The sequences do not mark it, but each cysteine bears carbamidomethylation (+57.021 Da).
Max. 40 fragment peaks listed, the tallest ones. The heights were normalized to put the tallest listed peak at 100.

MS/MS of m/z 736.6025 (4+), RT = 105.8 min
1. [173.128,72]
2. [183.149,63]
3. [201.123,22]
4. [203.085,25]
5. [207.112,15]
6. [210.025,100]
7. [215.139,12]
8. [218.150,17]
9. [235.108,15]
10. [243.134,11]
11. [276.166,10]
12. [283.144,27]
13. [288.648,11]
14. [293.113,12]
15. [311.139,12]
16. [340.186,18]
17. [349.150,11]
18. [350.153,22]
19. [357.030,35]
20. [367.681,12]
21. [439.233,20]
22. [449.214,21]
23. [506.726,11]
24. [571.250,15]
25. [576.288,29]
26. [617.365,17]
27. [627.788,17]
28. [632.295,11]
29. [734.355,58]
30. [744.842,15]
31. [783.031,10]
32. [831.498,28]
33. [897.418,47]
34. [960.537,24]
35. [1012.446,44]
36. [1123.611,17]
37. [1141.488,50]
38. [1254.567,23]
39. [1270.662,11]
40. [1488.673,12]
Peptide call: SLPLEYEKGQYFSFLEDYGTHYTR - 0.90
Modified residues: none
Calculated mass: 2942.3763 Da
Precursor error: +1.6 ppm
Share of listed intensity explained: 63%
Cleavages seen: 10 of 23
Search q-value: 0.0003
Taxon: Salmo salar
Peak labels:
y2 +TR: 276.166
y3 +Y: 439.233
y4 +H: 576.288
y4++: 288.648
y6 +GT: 734.355
y6++: 367.681
y7 +Y: 897.418
y7++: 449.214
y8 +D: 1012.446
y8++: 506.726
y9 +E: 1141.488
y9++: 571.250
y10 +L: 1254.567
y10++: 627.788
y12 +SF: 1488.673
y12++: 744.842
b2 +SL: 201.123
a2: 173.128
internal-FS-CO: 207.112
internal-LE-CO: 215.139
internal-FS: 235.108
internal-LE: 243.134
internal-YF-CO: 283.144
internal-EY: 293.113
internal-YF: 311.139
internal-PLE: 340.186
internal-GQY: 349.150
internal-PLEYE: 632.295

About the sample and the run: The sample under study is from Salmo salar. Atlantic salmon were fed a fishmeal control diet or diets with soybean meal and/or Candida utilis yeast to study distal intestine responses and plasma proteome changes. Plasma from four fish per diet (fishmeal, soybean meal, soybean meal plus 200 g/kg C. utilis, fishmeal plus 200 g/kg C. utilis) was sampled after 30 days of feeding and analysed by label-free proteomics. Sample details: material: blood plasma. Peptides were generated by digestion with trypsin. Instrument | Q Exactive.